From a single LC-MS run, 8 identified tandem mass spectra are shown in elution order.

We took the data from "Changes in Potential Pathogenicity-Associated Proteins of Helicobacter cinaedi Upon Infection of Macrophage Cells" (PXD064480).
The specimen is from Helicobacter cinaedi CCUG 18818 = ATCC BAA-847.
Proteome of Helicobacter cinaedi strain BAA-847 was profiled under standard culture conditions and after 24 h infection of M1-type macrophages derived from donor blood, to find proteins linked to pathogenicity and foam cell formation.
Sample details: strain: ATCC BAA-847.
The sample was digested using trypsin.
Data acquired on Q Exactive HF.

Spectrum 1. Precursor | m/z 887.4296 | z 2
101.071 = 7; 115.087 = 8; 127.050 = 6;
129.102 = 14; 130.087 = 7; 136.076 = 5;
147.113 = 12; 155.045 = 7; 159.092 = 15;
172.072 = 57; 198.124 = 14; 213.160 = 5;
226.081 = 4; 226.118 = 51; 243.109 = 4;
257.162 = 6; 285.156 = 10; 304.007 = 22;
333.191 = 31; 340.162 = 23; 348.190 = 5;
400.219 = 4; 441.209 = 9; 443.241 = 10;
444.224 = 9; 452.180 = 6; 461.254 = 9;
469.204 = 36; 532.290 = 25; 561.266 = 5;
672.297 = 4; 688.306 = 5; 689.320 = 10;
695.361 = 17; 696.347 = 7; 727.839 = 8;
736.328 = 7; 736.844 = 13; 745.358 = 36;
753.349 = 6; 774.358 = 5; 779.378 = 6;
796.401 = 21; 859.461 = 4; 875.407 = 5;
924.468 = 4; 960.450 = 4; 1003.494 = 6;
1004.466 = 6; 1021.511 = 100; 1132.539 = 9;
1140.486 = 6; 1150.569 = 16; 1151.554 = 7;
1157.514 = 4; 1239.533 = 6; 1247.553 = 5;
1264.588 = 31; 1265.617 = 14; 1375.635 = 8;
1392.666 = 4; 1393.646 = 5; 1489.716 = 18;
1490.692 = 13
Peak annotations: 147.113 y1 +K | 333.191 y2 +W | 461.254 y3 +Q | 532.290 y4 +A | 695.361 y5 +Y | 796.401 y6 +T | 924.468 y7 +Q | 1021.511 y8 +P | 1150.569 y9 +E | 1264.588 y10 +N | 1392.666 y11 +Q | 1489.716 y12 +P | 745.358 y12^2 | 172.072 b2 +GN | 285.156 b3 +L | 753.349 b7 | 129.102 y1-H2O | 130.087 y1-NH3 | 443.241 y3-H2O | 444.224 y3-NH3 | 779.378 y6-NH3 | 1003.494 y8-H2O | 1004.466 y8-NH3 | 1132.539 y9-H2O | 1247.553 y10-NH3 | 1375.635 y11-NH3 | 688.306 y11-NH3^2 | 736.844 y12-NH3^2 | 155.045 b2-NH3 | 736.328 b7-NH3 | 960.450 b9-H2O | 257.162 a3 | 198.124 internal-PQ-CO | 226.118 internal-PQ | 243.109 internal-QN | 340.162 internal-PQN | 469.204 internal-PQNE | 561.266 internal-PQTYA | 101.071 immonium Q | 136.076 immonium Y | 159.092 immonium W
Likeliest peptide: GNLPQNEPQTYAQWK, 99%
Explained intensity: 80%
Protein match: Isoleucine--tRNA ligase (ileS, A0AAI8MPZ0)

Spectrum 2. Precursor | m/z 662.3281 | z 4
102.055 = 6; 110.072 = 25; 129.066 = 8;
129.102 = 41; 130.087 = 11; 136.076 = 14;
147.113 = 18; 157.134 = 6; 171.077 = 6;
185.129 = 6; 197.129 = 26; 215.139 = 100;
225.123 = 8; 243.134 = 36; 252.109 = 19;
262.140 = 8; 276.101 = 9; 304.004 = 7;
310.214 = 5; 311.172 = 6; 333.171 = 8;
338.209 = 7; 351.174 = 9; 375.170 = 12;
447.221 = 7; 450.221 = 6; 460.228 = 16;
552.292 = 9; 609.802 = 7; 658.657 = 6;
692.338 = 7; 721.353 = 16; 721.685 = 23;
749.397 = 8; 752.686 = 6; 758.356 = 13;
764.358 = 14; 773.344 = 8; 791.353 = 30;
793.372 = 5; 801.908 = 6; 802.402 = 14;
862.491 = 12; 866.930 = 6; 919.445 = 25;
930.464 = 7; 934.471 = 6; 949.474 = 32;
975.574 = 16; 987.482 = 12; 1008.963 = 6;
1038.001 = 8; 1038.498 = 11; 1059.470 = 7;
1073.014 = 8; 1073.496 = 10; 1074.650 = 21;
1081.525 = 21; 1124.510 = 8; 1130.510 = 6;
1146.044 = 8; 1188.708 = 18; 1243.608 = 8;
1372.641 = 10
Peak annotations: 147.113 y1 +K | 262.140 y2 +D | 447.221 y4 +NA | 791.353 y7 +ESQ | 919.445 y8 +K | 460.228 y8^2 | 552.292 y10^2 +AI | 609.802 y11^2 +D | 801.908 y14^2 +IRD | 930.464 y16^2 +QE | 987.482 y17^2 +N | 658.657 y17^3 | 1038.001 y18^2 +T | 692.338 y18^3 | 1081.525 y19^2 +S | 721.353 y19^3 | 1146.044 y20^2 +E | 764.358 y20^3 | 243.134 b2 +EI | 129.102 y1-H2O | 130.087 y1-NH3 | 773.344 y7-H2O | 1073.014 y19-NH3^2 | 225.123 b2-H2O | 338.209 b3-H2O | 102.055 a1 | 215.139 a2 | 157.134 internal-AI-CO | 185.129 internal-AI | 721.685 y19^3 13C | 1038.498 y18^2 13C
Likeliest peptide: EIIESTNQEIRDDAIKESQNADK, 99%
Explained intensity: 57%
Protein match: Methyl-accepting chemotaxis protein (HCBAA847_2185, A0AAI8MPP3)

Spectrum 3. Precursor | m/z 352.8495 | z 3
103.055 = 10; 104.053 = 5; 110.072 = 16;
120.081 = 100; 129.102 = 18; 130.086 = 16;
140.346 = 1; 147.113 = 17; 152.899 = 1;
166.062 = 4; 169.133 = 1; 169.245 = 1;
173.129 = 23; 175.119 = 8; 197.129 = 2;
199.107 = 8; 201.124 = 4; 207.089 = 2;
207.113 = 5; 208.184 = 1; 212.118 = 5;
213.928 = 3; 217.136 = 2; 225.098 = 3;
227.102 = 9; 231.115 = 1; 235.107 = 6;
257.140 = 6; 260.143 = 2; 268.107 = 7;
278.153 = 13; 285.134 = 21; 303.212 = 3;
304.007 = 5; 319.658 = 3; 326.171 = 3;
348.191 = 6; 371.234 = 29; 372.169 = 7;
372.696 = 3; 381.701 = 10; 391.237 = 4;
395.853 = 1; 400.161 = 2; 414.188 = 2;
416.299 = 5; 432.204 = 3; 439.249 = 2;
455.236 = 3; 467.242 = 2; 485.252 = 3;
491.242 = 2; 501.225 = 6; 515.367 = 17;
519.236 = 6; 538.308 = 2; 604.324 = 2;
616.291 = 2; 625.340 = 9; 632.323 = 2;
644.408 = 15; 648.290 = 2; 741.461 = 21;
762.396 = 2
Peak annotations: 147.113 y1 +K | 278.153 y2 +M | 391.237 y3 +I | 538.308 y4 +F | 625.340 y5 +S | 762.396 y6 +H | 381.701 y6^2 | 455.236 y7^2 +F | 432.204 b3 +FFH | 519.236 b4 +S | 129.102 y1-H2O | 130.086 y1-NH3 | 260.143 y2-H2O | 372.696 y6-H2O^2 | 414.188 b3-H2O | 501.225 b4-H2O | 648.290 b5-H2O | 491.242 a4 | 207.089 internal-HS-H2O | 207.113 internal-SF-CO | 225.098 internal-HS | 235.107 internal-SF | 257.140 internal-FH-CO | 285.134 internal-FH | 348.191 internal-SFI | 372.169 internal-FHS | 485.252 internal-HSFI | 104.053 immonium M | 110.072 immonium H | 120.081 immonium F
Likeliest peptide: FFHSFIMK, 99%
Explained intensity: 60%
Looks chimeric with: LSIPEVLKR, charge 3, m/z 352.23; its peaks: 175.119 y1 | 201.124 b2 | 303.212 y2 | 416.299 y3 | 515.367 y4 | 644.408 y5 | 741.461 y6

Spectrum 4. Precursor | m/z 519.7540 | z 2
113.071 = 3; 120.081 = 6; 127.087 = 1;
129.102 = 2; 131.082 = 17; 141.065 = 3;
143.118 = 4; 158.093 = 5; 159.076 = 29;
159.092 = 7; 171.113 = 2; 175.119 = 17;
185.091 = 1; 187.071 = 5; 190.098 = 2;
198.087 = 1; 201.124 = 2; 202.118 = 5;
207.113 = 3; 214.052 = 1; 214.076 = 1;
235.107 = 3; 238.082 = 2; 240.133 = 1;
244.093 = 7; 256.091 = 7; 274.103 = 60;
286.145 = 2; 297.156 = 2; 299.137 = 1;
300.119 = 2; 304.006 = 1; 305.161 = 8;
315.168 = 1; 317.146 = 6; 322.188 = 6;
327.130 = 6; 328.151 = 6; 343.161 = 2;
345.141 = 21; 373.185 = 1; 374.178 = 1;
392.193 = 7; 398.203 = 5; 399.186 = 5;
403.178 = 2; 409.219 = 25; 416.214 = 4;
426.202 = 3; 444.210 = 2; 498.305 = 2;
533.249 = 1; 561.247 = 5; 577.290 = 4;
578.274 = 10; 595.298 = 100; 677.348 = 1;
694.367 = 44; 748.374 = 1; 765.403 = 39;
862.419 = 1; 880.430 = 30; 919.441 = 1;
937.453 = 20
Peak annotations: 175.119 y1 +R | 322.188 y2 +F | 409.219 y3 +S | 595.298 y4 +W | 694.367 y5 +V | 765.403 y6 +A | 880.430 y7 +D | 937.453 y8 +G | 159.076 b2 +TG | 274.103 b3 +D | 345.141 b4 +A | 444.210 b5 +V | 158.093 y1-NH3 | 305.161 y2-NH3 | 392.193 y3-NH3 | 577.290 y4-H2O | 578.274 y4-NH3 | 748.374 y6-NH3 | 862.419 y7-H2O | 919.441 y8-H2O | 141.065 b2-H2O | 256.091 b3-H2O | 327.130 b4-H2O | 426.202 b5-H2O | 131.082 a2 | 317.146 a4 | 416.214 a5 | 143.118 internal-AV-CO | 171.113 internal-AV | 187.071 internal-DA | 207.113 internal-SF-CO | 235.107 internal-SF | 244.093 internal-GDA | 343.161 internal-GDAV | 373.185 internal-VWS | 120.081 immonium F | 159.092 immonium W
Likeliest peptide: TGDAVWSFR, 99%
Explained intensity: 89%
Protein match: Flagellar hook protein FlgE (flgE, A0AAI8QG01)

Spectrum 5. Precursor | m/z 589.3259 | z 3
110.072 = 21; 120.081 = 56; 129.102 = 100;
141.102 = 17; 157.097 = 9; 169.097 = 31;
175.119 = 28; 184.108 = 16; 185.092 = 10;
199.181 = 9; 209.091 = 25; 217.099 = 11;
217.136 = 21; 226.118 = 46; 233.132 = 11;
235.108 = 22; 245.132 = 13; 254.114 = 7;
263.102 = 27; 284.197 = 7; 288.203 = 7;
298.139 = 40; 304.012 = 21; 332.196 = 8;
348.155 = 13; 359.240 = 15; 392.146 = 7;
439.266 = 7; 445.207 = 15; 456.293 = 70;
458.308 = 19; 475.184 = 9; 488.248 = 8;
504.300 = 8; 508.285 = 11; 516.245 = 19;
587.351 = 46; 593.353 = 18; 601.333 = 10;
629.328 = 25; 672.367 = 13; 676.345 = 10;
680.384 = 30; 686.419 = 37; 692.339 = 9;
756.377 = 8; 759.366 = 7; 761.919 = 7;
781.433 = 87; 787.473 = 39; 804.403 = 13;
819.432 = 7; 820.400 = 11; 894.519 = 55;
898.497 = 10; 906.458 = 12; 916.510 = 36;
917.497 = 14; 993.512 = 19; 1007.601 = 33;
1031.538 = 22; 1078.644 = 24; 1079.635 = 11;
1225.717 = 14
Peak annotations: 175.119 y1 +R | 288.203 y2 +L | 359.240 y3 +A | 456.293 y4 +P | 593.353 y5 +H | 680.384 y6 +S | 781.433 y7 +T | 894.519 y8 +I | 1007.601 y9 +L | 504.300 y9^2 | 1078.644 y10 +A | 1225.717 y11 +F | 761.919 y14^2 +PAE | 508.285 y14^3 | 759.366 b7 | 439.266 y4-NH3 | 226.118 b2-H2O | 298.139 internal-PAE | 332.196 internal-FAL | 348.155 internal-AEF | 445.207 internal-PAEF | 516.245 internal-PAEFA | 629.328 internal-PAEFAL | 110.072 immonium H | 120.081 immonium F
Likeliest peptide: DKPAEFALITSHPALR, 95%
Explained intensity: 48%
Protein match: Biotin sulfoxide reductase (bisC, A0AAI8MPH3)
Looks chimeric with: FDETVEVALR, charge 2, m/z 589.81; its peaks: 263.102 b2 | 392.146 b3 | 458.308 y4 | 587.351 y5 | 686.419 y6 | 787.473 y7 | 916.510 y8 | 1031.538 y9

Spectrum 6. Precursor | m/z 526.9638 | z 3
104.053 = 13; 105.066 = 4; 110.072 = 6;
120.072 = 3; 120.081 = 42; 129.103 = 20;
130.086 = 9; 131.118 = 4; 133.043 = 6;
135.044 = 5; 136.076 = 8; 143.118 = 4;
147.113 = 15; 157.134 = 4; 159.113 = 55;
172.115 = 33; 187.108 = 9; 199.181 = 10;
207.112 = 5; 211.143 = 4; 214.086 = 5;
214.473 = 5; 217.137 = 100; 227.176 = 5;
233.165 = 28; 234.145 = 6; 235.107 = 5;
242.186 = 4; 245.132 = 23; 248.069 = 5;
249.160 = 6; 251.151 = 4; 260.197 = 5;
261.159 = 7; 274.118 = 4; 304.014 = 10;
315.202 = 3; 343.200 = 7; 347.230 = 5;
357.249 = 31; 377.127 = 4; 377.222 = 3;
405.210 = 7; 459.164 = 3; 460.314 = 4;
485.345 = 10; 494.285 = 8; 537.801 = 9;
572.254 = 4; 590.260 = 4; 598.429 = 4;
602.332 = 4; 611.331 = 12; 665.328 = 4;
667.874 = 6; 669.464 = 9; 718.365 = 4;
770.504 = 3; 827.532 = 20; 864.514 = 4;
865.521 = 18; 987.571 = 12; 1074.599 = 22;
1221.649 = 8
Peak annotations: 147.113 y1 +K | 260.197 y2 +L | 357.249 y3 +P | 485.345 y4 +K | 598.429 y5 +L | 669.464 y6 +A | 770.504 y7 +T | 827.532 y8 +G | 987.571 y9 +C[+57.0215] | 494.285 y9^2 | 1074.599 y10 +S | 537.801 y10^2 | 1221.649 y11 +F | 611.331 y11^2 | 667.874 y12^2 +I | 245.132 b2 +MI | 129.103 y1-H2O | 130.086 y1-NH3 | 242.186 y2-H2O | 602.332 y11-H2O^2 | 217.137 a2 | 199.181 internal-II-CO | 207.112 internal-FS-CO | 211.143 internal-PL | 227.176 internal-II | 233.165 internal-IF-CO | 235.107 internal-FS | 248.069 internal-SC[+57.0215] | 261.159 internal-IF | 343.200 internal-GTAL | 104.053 immonium M | 120.081 immonium F | 133.043 immonium C(cam)
Likeliest peptide: MIIFSC[+57.0215]GTALKPLK, 99%
Explained intensity: 66%
Protein match: Motility accessory factor (HCBAA847_0174, A0AAI8MLB9)

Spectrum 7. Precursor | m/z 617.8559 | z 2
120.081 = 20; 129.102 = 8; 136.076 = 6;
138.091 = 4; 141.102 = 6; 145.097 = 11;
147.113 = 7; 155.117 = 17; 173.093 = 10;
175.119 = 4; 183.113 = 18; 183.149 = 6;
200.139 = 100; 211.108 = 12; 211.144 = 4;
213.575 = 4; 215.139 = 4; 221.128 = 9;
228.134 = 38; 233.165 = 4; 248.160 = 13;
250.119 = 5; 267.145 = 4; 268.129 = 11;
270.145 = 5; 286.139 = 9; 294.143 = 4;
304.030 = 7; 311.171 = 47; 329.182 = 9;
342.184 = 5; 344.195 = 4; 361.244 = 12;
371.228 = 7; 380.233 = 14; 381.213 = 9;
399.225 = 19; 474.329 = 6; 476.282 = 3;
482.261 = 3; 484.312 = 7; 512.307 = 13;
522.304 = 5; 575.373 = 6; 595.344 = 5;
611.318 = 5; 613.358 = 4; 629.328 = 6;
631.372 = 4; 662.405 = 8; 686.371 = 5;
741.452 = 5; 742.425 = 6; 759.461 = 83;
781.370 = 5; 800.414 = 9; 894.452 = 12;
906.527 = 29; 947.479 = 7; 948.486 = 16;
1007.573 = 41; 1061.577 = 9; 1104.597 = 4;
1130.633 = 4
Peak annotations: 147.113 y1 +K | 248.160 y2 +T | 361.244 y3 +L | 474.329 y4 +L | 575.373 y5 +T | 662.405 y6 +S | 759.461 y7 +P | 380.233 y7^2 | 906.527 y8 +F | 1007.573 y9 +T | 228.134 b2 +NL | 329.182 b3 +T | 129.102 y1-H2O | 741.452 y7-H2O | 371.228 y7-H2O^2 | 211.108 b2-NH3 | 311.171 b3-H2O | 200.139 a2 | 215.139 internal-LT | 268.129 internal-PST-H2O | 286.139 internal-PST | 399.225 internal-PSTL | 512.307 internal-PSTLL | 613.358 internal-PSTLLT | 120.081 immonium F
Likeliest peptide: NLTFPSTLLTK, 99%
Explained intensity: 67%

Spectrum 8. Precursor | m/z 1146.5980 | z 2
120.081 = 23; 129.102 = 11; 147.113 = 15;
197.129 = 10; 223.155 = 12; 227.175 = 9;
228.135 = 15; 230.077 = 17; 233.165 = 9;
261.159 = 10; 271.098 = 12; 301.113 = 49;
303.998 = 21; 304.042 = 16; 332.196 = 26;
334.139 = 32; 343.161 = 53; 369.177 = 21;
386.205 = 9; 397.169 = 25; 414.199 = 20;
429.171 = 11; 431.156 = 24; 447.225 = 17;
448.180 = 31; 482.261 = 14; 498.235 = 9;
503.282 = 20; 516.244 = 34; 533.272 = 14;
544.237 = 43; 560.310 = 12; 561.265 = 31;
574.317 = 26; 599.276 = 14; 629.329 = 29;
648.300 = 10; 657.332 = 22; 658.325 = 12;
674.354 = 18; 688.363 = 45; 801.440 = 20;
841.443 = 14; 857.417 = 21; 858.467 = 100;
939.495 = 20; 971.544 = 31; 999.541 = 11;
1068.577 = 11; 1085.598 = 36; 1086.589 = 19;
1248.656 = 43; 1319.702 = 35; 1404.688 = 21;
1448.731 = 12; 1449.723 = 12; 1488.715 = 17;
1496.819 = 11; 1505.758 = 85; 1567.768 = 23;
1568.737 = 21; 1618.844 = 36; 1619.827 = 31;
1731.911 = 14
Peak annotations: 147.113 y1 +K | 503.282 y4 +NEI | 574.317 y5 +A | 688.363 y6 +N | 801.440 y7 +L | 858.467 y8 +G | 971.544 y9 +I | 1085.598 y10 +N | 1248.656 y11 +Y | 1319.702 y12 +A | 1448.731 y13 +E | 1505.758 y14 +G | 1618.844 y15 +L | 1731.911 y16 +L | 228.135 b2 +LN | 343.161 b3 +D | 414.199 b4 +A | 561.265 b5 +F | 674.354 b6 +L | 129.102 y1-H2O | 841.443 y8-NH3 | 1068.577 y10-NH3 | 1488.715 y14-NH3 | 397.169 b4-NH3 | 544.237 b5-NH3 | 657.332 b6-NH3 | 386.205 a4 | 533.272 a5 | 227.175 internal-LL | 230.077 internal-ND | 233.165 internal-FL-CO | 261.159 internal-FL | 301.113 internal-NDA | 332.196 internal-AFL | 334.139 internal-DAF | 429.171 internal-NANE | 447.225 internal-DAFL | 448.180 internal-NDAF | 120.081 immonium F | 1449.723 y13 13C
Likeliest peptide: LNDAFLLGEAYNIGLNANEIK, 99%
Explained intensity: 71%